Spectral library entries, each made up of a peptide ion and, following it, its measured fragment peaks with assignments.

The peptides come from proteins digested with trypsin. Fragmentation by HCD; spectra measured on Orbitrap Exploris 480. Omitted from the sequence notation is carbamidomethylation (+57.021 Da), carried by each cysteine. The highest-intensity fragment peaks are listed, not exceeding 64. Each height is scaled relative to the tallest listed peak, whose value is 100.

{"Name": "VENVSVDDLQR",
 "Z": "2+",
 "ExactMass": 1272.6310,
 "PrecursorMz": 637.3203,
 "mz": [832.419, 734.372, 989.504, 918.465, 343.160, 1045.523, 939.465, 549.323, 548.322, 642.342, 560.285, 627.823, 760.396, 631.354, 646.317, 826.462, 755.427, 641.336, 931.487, 745.386, 938.452, 284.195, 831.434, 628.333, 874.455, 1042.534, 812.428, 531.291, 1068.503, 1075.558, 697.358, 650.324, 775.402, 288.120, 401.213, 867.956, 338.181, 799.443, 728.381, 414.232, 955.498, 754.427, 604.810, 842.517, 371.240, 815.396, 284.125, 1028.508, 429.160, 1060.507, 932.471, 825.443, 873.464, 268.166, 1299.641, 716.850, 311.170, 425.262, 824.432, 1004.509, 354.140, 986.514, 294.181, 344.157],
 "h": [100, 56, 34, 33, 30, 27, 25, 22, 21, 21, 20, 20, 19, 19, 19, 18, 18, 17, 16, 15, 15, 15, 15, 15, 14, 13, 12, 12, 11, 10, 10, 10, 10, 9, 9, 9, 9, 8, 8, 8, 8, 8, 8, 8, 7, 7, 7, 7, 7, 7, 7, 7, 6, 6, 6, 6, 6, 6, 6, 6, 6, 6, 6, 6],
 "label": ["y_7", "", "", "", "b_3", "y_9", "", "", "", "", "", "", "", "", "y_5", "", "", "", "y_8", "y_6", "", "", "", "b_6", "", "", "", "y_4", "", "", "", "", "", "", "", "", "", "", "", "", "", "", "", "", "", "y_7-17", "", "y_9-17", "", "", "", "", "", "", "", "", "", "", "", "", "", "", "", ""]}
Confidence: very strong

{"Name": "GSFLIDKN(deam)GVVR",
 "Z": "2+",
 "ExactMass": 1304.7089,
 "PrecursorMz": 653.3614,
 "mz": [561.783, 911.463, 1122.560, 529.784, 1025.509, 788.425, 274.118, 553.271, 901.509, 545.303, 748.402, 1058.561, 673.398, 430.278, 405.213, 292.129, 961.509, 260.123, 535.292, 847.469, 634.356, 310.158, 388.255, 521.271, 507.800, 1045.546, 644.354, 375.167, 1036.469, 802.396, 581.342, 377.217, 694.366, 576.312, 451.259, 785.368, 401.704, 1014.600, 870.393, 648.790, 489.206, 588.265, 472.183, 560.284, 905.412, 625.433, 876.443, 976.445, 684.410, 471.293, 552.783, 891.472, 416.214, 705.357, 713.318, 769.870, 930.504, 1008.489, 916.420, 513.256, 944.523, 888.404, 571.251, 261.157],
 "h": [100, 21, 21, 19, 18, 17, 15, 13, 13, 11, 10, 9, 9, 9, 9, 7, 6, 6, 6, 5, 5, 5, 5, 5, 4, 4, 4, 4, 4, 3, 3, 3, 3, 3, 3, 3, 3, 3, 3, 3, 3, 3, 2, 2, 2, 2, 2, 2, 2, 2, 2, 2, 2, 2, 2, 2, 2, 2, 2, 2, 2, 2, 2, 2],
 "label": ["", "", "", "", "", "y_7", "b_3-18", "", "y_8", "y_5", "", "", "y_6", "y_4", "b_4", "b_3", "", "", "", "", "", "", "", "", "y_9(2+)", "", "p-18(2+)", "", "", "", "", "a_4", "", "", "y_8(2+)", "", "", "y_9", "", "", "", "", "", "", "", "", "b_8", "", "", "", "", "", "", "", "", "", "", "", "", "", "", "", "", ""]}
Confidence: very strong